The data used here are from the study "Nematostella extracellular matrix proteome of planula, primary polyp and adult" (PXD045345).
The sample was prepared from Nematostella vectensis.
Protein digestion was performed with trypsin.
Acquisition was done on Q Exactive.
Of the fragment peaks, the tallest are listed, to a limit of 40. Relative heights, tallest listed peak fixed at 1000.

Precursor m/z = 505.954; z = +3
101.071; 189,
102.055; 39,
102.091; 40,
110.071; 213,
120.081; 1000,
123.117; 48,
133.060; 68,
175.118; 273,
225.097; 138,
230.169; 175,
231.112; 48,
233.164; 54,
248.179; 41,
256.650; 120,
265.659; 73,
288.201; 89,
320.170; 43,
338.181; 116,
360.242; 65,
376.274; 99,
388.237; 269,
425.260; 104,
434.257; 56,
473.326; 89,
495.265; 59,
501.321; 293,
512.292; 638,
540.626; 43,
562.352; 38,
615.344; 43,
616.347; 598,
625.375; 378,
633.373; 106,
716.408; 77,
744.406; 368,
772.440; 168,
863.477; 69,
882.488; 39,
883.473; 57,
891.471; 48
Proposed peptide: [+229.1629]-GTLDQFISHLR, 0.99
Formula: C65[13C]4H111N18[15N]O19
Calculated mass: 1514.8408 Da
Intensity explained: 88%
From protein: DUF885 domain-containing protein (NEMVEDRAFT_v1g203154, A7RWF4)
Residues whose order the peaks leave open: G1-T2
Fragment annotation: y1+ 175.118 | y2+ 288.201 | y3+ 425.260 | y4+ 512.292 | y4++ 256.650 | y5+ 625.375 | y6+ 772.440 | b2+ 388.237 | b3+ 501.321 | b4+ 616.347 | b5+ 744.406 | b6+ 891.471 | y4-NH3+ 495.265 | y7-H2O+ 882.488 | y7-NH3+ 883.473 | a2+ 360.242 | a3+ 473.326 | a5+ 716.408 | a6+ 863.477 | int(SH) 225.097 | int(ISH-H2O) 320.170 | int(ISH) 338.181 | immonium Q 101.071 | immonium H 110.071 | immonium F 120.081 | intact tag 230.169